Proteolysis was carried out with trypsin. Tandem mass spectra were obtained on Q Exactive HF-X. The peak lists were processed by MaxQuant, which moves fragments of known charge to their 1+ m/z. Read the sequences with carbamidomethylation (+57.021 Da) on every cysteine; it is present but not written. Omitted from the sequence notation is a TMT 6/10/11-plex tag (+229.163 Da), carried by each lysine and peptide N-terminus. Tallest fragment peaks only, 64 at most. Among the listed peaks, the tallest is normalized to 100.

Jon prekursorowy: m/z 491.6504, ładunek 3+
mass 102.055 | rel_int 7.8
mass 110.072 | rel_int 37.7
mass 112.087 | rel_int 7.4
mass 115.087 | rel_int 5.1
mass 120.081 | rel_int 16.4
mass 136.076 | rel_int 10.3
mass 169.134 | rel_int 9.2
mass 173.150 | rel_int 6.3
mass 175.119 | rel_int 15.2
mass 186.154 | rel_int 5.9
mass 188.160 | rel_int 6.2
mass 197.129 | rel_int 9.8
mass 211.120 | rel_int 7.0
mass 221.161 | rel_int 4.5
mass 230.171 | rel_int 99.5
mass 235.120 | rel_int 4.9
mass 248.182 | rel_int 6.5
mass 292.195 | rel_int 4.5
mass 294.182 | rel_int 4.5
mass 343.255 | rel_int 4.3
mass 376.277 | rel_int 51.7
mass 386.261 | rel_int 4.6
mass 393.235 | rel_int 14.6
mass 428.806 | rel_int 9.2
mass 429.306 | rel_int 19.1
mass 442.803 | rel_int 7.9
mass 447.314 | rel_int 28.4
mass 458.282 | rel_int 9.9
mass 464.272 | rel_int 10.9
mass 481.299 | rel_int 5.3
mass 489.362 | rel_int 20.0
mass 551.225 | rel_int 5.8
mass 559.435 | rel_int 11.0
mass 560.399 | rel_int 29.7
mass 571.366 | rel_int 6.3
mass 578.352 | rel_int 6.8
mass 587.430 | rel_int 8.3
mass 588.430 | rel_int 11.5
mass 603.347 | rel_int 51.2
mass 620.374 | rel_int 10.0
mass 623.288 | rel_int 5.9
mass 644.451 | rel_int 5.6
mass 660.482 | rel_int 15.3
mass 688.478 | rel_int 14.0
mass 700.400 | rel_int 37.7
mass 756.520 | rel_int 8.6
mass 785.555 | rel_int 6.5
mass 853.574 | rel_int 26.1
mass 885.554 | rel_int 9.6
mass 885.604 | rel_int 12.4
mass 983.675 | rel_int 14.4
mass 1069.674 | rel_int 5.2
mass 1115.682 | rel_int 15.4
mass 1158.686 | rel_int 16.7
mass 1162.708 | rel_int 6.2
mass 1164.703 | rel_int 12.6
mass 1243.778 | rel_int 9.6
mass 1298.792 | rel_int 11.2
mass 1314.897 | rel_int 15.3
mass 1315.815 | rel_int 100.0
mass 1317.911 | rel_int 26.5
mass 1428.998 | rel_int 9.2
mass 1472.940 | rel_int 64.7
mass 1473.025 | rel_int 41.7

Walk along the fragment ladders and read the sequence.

Neutral precursor mass: 1471.929 Da, from m/z 491.6504 at charge 3+.

y series read C-terminus first; origin at water plus a proton (19.018):
y1 376.277: +357.259 = K(+229.16)
y2 447.314: +71.037 = A
y3 560.399: +113.085 = L/I
y5 756.520: +196.121 = maybe P + V; order not shown
y6 853.574: +97.054 = P
Final y -> MH+: 619.36 = unidentified residues

Reading the b ions from the N-terminus, with a proton (1.007) as the start:
b1 393.235: +392.228 = Y with the terminal +229.16
b2 464.272: +71.037 = A
b3 620.374: +156.102 = R

Result: YARP{196.121}LAK, incomplete where a mass is shown. L stands for leucine or isoleucine, which have the same mass.

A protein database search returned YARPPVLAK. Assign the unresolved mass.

196.121 = PV (calculated 196.121)
The whole peptide comes to 1471.928 Da, against 1471.929 measured.

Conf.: 99%
Fragment matches: intact tag (230.171); precursor (1472.940); y(1) (376.277); b(3)-NH3 (603.347); b(4)-NH3 (700.400); y(3) (560.399); y(2) (447.314); y(6) (853.574); y(2)-H2O (429.306); b(1) (393.235); b(2) (464.272); Imm-Y (136.076); b(3) (620.374); y(5) (756.520); Imm-R-NH3 (112.087); PPV internal (294.182)